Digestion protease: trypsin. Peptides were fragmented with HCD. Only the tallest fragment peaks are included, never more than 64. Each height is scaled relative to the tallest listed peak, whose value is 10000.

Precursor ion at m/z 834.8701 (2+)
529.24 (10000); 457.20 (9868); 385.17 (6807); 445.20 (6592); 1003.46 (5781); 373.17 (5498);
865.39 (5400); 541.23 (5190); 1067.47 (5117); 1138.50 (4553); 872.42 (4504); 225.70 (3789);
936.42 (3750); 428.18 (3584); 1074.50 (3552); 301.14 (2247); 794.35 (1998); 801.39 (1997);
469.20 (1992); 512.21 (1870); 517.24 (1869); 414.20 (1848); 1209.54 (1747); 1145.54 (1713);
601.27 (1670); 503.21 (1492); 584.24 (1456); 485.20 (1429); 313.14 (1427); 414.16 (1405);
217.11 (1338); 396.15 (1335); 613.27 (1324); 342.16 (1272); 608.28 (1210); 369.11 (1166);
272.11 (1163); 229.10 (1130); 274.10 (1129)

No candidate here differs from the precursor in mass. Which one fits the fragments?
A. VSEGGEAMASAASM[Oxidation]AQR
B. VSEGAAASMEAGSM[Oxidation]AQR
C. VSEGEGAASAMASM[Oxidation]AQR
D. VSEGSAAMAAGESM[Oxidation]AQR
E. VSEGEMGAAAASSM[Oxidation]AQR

Option D, VSEGSAAMAAGESM[Oxidation]AQR. Matched b and y ions stand at 2 for A, 4 for B, 2 for C, 8 for D and 2 for E.

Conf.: confident
Matched peaks: [(274.10, "SEG internal"), (373.17, "b4"), (608.28, "y5"), (794.35, "y7"), (801.39, "y8-CH4SO"), (865.39, "y8"), (872.42, "y9-CH4SO"), (936.42, "y9"), (1003.46, "y10-CH4SO"), (1067.47, "y10"), (1074.50, "y11-CH4SO"), (1138.50, "y11"), (1145.54, "y12-CH4SO"), (1209.54, "y12")]